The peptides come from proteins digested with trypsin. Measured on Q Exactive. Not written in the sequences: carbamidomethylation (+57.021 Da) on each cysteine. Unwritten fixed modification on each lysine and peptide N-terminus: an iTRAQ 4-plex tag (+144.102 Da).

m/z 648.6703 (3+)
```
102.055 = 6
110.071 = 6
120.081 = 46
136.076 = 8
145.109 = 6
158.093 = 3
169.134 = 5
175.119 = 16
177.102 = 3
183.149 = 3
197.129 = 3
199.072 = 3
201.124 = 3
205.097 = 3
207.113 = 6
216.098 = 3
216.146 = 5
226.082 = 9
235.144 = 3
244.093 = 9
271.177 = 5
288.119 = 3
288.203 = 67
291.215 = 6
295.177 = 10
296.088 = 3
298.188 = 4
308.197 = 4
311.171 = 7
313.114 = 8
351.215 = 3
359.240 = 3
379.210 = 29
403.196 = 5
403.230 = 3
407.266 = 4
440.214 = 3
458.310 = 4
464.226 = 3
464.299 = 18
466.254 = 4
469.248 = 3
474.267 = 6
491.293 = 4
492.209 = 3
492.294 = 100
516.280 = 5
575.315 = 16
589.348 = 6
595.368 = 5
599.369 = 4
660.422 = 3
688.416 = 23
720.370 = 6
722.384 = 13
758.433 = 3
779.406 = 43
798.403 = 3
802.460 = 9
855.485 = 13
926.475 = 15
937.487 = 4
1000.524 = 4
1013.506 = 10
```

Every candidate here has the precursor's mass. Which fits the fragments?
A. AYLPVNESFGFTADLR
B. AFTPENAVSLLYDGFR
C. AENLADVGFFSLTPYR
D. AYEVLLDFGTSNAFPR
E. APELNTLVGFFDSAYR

A
The matched b and y ions number 15 for A, 3 for B, 2 for C, 3 for D and 2 for E.

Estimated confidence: 99%
Explained peaks: 102.06 = imm E, 120.08 = imm F, 136.08 = imm Y, 145.11 = cleaved tag, 158.09 = y1-NH3+, 169.13 = PV-CO internal, 175.12 = y1+, 177.10 = FG-CO internal, 197.13 = PV internal, 205.10 = FG internal, 216.10 = NE-CO internal, 216.15 = b1+, 226.08 = NE-H2O internal, 244.09 = NE internal, 271.18 = y2-NH3+, 288.12 = TAD internal, 288.20 = y2+, 311.17 = PVN internal, 351.22 = a2+, 379.21 = b2+, 403.23 = y3+, 440.21 = PVNE internal, 464.30 = a3+, 474.27 = y4+, 492.29 = b3+, 575.32 = y5+, 589.35 = b4+, 660.42 = a5+, 688.42 = b5+, 722.38 = y6+, 779.41 = y7+, 802.46 = b6+, 926.48 = y8+, 1000.52 = b8-H2O+, 1013.51 = y9+